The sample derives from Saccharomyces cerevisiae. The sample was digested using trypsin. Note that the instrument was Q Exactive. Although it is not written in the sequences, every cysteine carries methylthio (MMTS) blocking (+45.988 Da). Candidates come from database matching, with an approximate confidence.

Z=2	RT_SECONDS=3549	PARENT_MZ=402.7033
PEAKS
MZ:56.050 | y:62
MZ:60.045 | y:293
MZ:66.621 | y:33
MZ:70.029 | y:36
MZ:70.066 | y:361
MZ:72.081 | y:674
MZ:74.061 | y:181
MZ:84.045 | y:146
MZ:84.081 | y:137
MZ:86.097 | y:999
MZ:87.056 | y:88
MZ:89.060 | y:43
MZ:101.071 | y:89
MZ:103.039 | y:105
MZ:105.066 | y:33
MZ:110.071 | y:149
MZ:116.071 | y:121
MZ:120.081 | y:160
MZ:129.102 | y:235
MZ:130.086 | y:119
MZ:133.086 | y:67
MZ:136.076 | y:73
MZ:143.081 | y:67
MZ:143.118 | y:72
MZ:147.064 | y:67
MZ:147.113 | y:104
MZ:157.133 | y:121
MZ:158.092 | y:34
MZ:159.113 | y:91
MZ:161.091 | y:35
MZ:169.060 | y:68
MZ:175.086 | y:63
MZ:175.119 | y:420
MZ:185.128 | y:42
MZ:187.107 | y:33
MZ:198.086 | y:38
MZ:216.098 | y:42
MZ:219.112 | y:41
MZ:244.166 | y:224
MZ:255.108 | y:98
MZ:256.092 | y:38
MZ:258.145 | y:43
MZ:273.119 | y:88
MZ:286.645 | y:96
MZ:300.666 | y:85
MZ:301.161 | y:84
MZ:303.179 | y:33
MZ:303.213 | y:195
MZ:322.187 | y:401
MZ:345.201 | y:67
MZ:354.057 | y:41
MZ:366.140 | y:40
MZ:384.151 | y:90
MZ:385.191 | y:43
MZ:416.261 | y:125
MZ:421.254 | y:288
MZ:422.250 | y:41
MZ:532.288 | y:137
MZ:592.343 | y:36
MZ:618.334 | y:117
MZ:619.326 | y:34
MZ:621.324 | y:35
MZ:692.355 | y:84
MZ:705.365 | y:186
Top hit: [Gln->pyro-Glu]-QGSQVFR (high, 99%)
Mods: cyclisation to pyroglutamate on the N-terminus
Molecular formula: C35H53N11O11
Theoretical neutral mass: 803.3926 Da
Error: -0.7 ppm
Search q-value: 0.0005
Neutral mass: 803.392 Da
Assigned peaks: 72.081: imm(V), 175.119: y1, 322.187: y2, 60.045: imm(S), 421.254: y3, 120.081: imm(F), 84.045: a1, 532.288: y4-NH3, 618.334: y5-H2O, 255.108: internal GSQ-H2O, 384.151: b4, 101.071: imm(Q), 273.119: internal GSQ, 169.060: b2, 366.140: b4-H2O, 256.092: b3, 158.092: y1-NH3